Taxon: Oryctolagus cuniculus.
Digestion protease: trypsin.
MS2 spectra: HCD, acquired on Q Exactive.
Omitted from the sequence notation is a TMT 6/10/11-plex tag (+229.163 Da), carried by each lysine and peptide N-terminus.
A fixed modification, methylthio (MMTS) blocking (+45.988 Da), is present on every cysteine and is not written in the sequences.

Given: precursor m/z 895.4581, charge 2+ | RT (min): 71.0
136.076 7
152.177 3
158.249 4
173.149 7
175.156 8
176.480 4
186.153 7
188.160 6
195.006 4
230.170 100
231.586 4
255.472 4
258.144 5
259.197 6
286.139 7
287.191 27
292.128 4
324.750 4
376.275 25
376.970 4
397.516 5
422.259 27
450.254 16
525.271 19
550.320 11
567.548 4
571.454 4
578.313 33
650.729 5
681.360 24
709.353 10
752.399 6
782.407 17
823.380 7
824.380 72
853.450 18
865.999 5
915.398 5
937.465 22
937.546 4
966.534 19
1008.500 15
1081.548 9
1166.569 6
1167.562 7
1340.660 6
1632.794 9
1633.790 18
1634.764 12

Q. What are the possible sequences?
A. GYQMDLATGVCK, 99%

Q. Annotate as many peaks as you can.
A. 230.17 [cleaved tag]; 824.38 [b5]; 578.31 [b3]; 422.26 [a2]; 287.19 [b1]; 376.28 [y1]; 681.36 [y4]; 937.47 [b6]; 525.27 [y2]; 966.53 [y7]; 853.45 [y6]; 782.41 [y5]; 450.25 [b2]; 1008.50 [b7]; 550.32 [a3]; 709.35 [b4]; 1081.55 [y8]; 1167.56 [b9 iso1]; 136.08 [Y immonium]; 1166.57 [b9]; 1340.66 [y10]; 259.20 [a1]; 258.14 [internal-TGV]; 292.13 [internal-YQ]

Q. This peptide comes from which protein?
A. Very low-density lipoprotein receptor (VLDLR, P35953), residues 424 to 435.

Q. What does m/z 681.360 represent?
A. m/z 681.360: y4, the last 4 residues (GVCK), charge 1+.

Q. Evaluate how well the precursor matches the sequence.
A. We calculate m/z 895.4562, so the error is +2.1 ppm.